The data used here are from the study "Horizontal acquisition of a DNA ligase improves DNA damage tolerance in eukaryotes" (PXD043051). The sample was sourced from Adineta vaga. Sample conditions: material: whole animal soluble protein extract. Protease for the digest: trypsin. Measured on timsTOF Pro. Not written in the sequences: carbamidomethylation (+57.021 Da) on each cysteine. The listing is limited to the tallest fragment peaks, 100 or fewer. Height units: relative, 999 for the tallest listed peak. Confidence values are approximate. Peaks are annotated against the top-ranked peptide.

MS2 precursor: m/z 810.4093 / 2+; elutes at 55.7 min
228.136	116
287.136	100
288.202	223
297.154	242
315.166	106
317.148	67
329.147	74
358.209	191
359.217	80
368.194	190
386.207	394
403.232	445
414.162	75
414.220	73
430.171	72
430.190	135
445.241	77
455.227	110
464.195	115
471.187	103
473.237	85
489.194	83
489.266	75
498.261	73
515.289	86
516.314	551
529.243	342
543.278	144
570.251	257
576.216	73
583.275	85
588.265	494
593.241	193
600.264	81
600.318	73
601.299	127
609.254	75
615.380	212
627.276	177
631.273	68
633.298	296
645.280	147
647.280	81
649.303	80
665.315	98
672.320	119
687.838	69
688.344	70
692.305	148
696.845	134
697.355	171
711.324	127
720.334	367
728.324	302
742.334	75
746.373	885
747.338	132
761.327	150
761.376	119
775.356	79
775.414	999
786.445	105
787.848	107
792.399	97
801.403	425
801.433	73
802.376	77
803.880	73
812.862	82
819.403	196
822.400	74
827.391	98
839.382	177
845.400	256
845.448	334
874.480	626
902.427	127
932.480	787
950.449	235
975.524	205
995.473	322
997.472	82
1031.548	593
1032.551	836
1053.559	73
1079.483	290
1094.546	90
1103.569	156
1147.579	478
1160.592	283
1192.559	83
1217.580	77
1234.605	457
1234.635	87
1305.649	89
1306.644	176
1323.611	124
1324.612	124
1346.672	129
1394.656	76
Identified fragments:
y6	775.414
y9	1032.551
y7	874.480
y4	516.314
b7	588.265
y10	1147.579
y11	1234.605
y3	403.232
precursor-H2O 2+	801.403
b5	386.207
b9-H2O	728.324
b7-H2O	570.251
b10	845.400
b4-H2O	297.154
y2	288.202
y5	615.380
y8	975.524
a5	358.209
b5-H2O	368.194
b8-H2O	627.276
b8	645.280
y13 2+	696.845
b3	228.136
b6-H2O	455.227
b4	315.166
int GASA	287.136
b10-H2O	827.391
y12	1305.649
b6	473.237
a6	445.241
b13	1217.580
y13-H2O 2+ 13C	688.344
y13-H2O 2+	687.838
int ASAS	317.148
Candidates, best first:
  VGASASDGTVCVLDLR - 99%
PTMs: only the fixed ones; Formula: C66H114N20O25S; Theoretical neutral mass: 1618.7985 Da; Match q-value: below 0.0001; Precursor neutral mass: 1618.804 Da